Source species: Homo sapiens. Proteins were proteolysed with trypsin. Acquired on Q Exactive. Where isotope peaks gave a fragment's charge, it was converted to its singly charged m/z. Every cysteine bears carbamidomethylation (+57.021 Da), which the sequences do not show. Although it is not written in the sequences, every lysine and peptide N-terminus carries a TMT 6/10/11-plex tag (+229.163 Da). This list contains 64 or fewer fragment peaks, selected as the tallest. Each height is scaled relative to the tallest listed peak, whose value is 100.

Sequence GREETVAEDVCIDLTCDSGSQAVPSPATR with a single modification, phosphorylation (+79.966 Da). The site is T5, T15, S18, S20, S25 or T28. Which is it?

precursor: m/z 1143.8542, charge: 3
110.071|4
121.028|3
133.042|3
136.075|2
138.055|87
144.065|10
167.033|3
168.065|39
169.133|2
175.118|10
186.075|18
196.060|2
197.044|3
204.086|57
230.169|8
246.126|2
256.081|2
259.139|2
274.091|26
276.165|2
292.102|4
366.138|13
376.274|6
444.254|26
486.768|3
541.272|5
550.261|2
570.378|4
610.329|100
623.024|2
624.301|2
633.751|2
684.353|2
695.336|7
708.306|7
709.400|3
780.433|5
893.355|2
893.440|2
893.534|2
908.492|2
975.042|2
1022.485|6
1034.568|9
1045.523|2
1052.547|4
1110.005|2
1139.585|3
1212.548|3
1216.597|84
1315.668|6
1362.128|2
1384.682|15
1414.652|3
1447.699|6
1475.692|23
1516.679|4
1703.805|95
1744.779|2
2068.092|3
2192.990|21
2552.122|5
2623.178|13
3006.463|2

S25 bears the modification, and the peptide is GREETVAEDVCIDLTCDSGSQAVPS(+79.97)PATR. y_2 at 276.165 and y_4 at 444.254 can be matched with the modification on S25, but not with it on T28. The signal assigned to y_6 at 708.306, b_21 at 2552.122 and b_22 at 2623.178 is compatible with S25 and not with S20. For y_6 at 708.306, b_21 at 2552.122 and b_22 at 2623.178, S25 gives a match and placement on S18 gives none.

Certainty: confident
Ions assigned:
  175.118 y_1
  276.165 y_2
  444.254 y_4
  708.306 y_6
  486.768 b_7^2
  1216.597 b_9
  1315.668 b_10
  1475.692 b_11
  1703.805 b_13
  2192.990 b_17
  1212.548 b_20^2
  2552.122 b_21
  2623.178 b_22
  259.139 y_2-NH3
  610.329 y_6-H3PO4
  709.400 y_7-H3PO4
  780.433 y_8-H3PO4
  908.492 y_9-H3PO4
  1052.547 y_11-H3PO4
  1139.585 y_12-H3PO4
  684.353 b_4-NH3
  1447.699 a_11
  133.042 immonium C(cam)
  230.169 intact tag